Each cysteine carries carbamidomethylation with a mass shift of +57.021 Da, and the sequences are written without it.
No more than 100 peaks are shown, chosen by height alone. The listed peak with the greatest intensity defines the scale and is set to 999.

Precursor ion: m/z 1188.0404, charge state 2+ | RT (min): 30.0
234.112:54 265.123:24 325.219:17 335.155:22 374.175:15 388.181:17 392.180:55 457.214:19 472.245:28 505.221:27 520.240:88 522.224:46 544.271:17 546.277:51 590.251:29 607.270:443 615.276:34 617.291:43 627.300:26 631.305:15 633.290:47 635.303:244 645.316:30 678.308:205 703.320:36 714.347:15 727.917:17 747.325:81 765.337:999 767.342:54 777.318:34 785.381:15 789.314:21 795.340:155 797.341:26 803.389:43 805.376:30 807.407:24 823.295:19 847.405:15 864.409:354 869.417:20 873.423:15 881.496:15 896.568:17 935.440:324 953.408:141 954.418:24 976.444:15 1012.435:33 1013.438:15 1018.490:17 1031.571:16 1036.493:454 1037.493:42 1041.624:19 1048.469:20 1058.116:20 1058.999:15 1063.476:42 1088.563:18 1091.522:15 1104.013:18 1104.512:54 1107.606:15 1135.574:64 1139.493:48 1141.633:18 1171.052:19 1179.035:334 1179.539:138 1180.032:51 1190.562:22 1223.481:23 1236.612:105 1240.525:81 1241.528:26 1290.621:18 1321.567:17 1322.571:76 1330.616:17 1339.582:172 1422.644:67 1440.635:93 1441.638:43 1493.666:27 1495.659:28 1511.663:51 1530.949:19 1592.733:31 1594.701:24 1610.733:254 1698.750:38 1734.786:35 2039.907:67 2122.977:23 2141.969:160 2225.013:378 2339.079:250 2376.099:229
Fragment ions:
ion	m/z
y2	234.112
y3	335.155
y4	392.180
y5	520.240
y6	607.270
y7	678.308
y8	765.337
y9	864.409
y10	935.440
y11	1036.493
y12	1135.574
y13	1236.612
y15	1422.644
y21	2039.907
b2	265.123
b5	522.224
b6	635.303
b7	795.340
b9	953.408
b11	1139.493
b12	1240.525
b13	1339.582
b14	1440.635
b15	1511.663
b16	1610.733
b22	2141.969
y4-H2O	374.175
y6-NH3	590.251
y8-H2O	747.325
y11-H2O	1018.490
b6-H2O	617.291
b7-H2O	777.318
b13-H2O	1321.567
b15-H2O	1493.666
b16-H2O	1592.733
b23-H2O	2225.013
a7	767.342
prec-H2O²⁺	1179.035
int(QGTT)	388.181
b9 13C	954.418
y11 13C	1037.493
prec-H2O²⁺ 13C	1179.539
prec-H2O²⁺ 13C2	1180.032
b12 13C	1241.528
b14 13C	1441.638
Putative peptide: TYADALCGTGETVTAVSASQGTTN
How sure: near certain, 99%
Molecular formula: C96H155N27O41S; Calculated monoisotopic mass: 2374.0594 Da; Precursor mass error: +2.9 ppm; Explained intensity: 78%; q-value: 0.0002; Precursor neutral mass: 2374.066 Da

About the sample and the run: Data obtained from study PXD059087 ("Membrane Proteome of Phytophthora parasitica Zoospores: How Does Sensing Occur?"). Sample source (organism): Phytophthora nicotianae. The study asks which membrane proteins of Phytophthora parasitica zoospores could mediate environmental sensing, and whether they are polarized between flagella and cell body. Flagella and cell bodies were separated by vortexing, enriched for membrane proteins, gel-fractionated into bands and analysed by label-free LC-MS/MS in four biological replicates per fraction. Conditions of this sample: material: zoospore cell body membrane fraction; time: zoospore stage; medium: V8 liquid medium, then 2% water agar for 7 days, zoospores released in water; extract: membrane-enriched (Mem-PER), SDS-PAGE gel band in-gel tryptic digest. enzyme=trypsin. Mass spectrometer used: timsTOF Pro.